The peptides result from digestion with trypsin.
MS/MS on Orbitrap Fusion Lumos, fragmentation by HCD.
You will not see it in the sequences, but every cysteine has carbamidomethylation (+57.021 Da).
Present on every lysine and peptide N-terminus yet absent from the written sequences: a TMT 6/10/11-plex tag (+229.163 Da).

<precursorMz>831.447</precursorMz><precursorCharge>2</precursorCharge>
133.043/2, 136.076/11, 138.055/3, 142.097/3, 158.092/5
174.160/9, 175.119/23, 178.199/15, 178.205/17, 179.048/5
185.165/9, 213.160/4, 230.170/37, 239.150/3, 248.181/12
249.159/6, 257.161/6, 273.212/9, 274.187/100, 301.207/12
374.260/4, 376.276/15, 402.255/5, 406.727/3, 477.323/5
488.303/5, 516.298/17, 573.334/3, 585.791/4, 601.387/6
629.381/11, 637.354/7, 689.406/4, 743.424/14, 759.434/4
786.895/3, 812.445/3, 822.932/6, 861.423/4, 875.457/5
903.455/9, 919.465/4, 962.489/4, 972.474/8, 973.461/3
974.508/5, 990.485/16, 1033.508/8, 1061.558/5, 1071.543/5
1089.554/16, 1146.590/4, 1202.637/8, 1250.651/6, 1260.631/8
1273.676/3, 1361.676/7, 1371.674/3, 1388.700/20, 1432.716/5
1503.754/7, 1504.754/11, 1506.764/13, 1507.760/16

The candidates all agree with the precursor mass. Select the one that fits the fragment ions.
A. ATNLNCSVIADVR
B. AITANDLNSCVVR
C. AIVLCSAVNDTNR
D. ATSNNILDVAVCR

A - ATNLNCSVIADVR. Matching b and y ions: 20 for A, 6 for B, 3 for C and 5 for D.

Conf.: confident
Peaks accounted for:
| m/z | ion |
|---|---|
| 133.043 | immonium C(cam) |
| 158.092 | y1-NH3 |
| 175.119 | y1 |
| 185.165 | int(VI-CO) |
| 213.160 | int(VI) |
| 230.170 | tag ion |
| 257.161 | y2-NH3 |
| 273.212 | a1 |
| 274.187 | y2 |
| 301.207 | b1 |
| 374.260 | a2 |
| 402.255 | b2 |
| 488.303 | a3 |
| 516.298 | b3 |
| 573.334 | y5 |
| 601.387 | a4 |
| 629.381 | b4 |
| 743.424 | b5 |
| 759.434 | y7 |
| 822.932 | prec-NH3^2 |
| 875.457 | a6 |
| 903.455 | b6 |
| 919.465 | y8 |
| 962.489 | a7 |
| 972.474 | b7-H2O |
| 973.461 | b7-NH3 |
| 990.485 | b7 |
| 1033.508 | y9 |
| 1061.558 | a8 |
| 1071.543 | b8-H2O |
| 1089.554 | b8 |
| 1146.590 | y10 |
| 1202.637 | b9 |
| 1260.631 | y11 |
| 1273.676 | b10 |
| 1361.676 | y12 |
| 1371.674 | b11-NH3 |
| 1388.700 | b11 |